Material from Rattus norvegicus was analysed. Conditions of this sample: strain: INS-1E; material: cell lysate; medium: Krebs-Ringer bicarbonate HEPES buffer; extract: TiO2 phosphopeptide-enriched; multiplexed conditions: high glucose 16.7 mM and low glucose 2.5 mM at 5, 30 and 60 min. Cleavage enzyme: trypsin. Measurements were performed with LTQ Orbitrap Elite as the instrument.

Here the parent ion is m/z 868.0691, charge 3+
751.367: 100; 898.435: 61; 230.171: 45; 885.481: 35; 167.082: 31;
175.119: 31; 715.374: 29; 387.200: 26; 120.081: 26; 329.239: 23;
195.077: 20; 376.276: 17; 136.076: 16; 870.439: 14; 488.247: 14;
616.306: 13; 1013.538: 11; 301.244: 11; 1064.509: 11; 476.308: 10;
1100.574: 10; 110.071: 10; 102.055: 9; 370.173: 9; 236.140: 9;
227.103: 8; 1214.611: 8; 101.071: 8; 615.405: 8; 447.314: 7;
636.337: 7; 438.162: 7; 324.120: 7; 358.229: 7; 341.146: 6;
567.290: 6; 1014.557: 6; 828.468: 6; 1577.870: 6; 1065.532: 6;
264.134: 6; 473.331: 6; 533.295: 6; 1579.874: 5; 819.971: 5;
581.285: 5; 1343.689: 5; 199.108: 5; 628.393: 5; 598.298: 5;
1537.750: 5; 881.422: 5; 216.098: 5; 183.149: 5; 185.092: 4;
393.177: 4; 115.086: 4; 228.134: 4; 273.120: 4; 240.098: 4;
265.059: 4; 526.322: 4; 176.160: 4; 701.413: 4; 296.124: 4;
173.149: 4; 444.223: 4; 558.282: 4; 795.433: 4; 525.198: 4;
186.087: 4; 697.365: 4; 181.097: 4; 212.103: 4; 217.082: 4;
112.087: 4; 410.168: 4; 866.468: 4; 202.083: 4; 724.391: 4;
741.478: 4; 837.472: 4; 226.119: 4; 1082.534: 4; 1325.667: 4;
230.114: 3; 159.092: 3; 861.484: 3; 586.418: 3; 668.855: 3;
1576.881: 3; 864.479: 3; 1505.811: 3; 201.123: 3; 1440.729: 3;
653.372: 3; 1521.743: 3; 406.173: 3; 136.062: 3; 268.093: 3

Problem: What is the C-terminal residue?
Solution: Arginine, i.e. R.

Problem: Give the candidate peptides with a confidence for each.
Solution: (+229.16)-VFC(+57.02)DFPS(+79.97)PENSQGIVQTPDR [firm, 99%]

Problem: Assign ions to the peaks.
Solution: immonium Q 101.071; immonium E 102.055; immonium R-NH3 112.087; immonium F 120.081; y1 175.119; int. TP-H2O 181.097; int. QG 186.087; int. TP 199.108; int. NS 202.083; int. QT-H2O 212.103; int. SQ 216.098; int. PE 227.103; int. VQ 228.134; int. QT 230.114; whole tag 230.171; int. PS(+79.97) 265.059; y2-NH3 273.120; a1 301.244; b1 329.239; int. PEN 341.146; y3-NH3 370.173; y3 387.200; b2 476.308; y4 488.247; y5-H2O 598.298; y5 616.306; b3 636.337; y6-H2O 697.365; y6 715.374; b4 751.367; a5 870.439; y8 885.481; b5 898.435; y9 1013.538; b7-H3PO4 1064.509; y10 1100.574; y11 1214.611

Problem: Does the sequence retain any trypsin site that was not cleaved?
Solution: None present.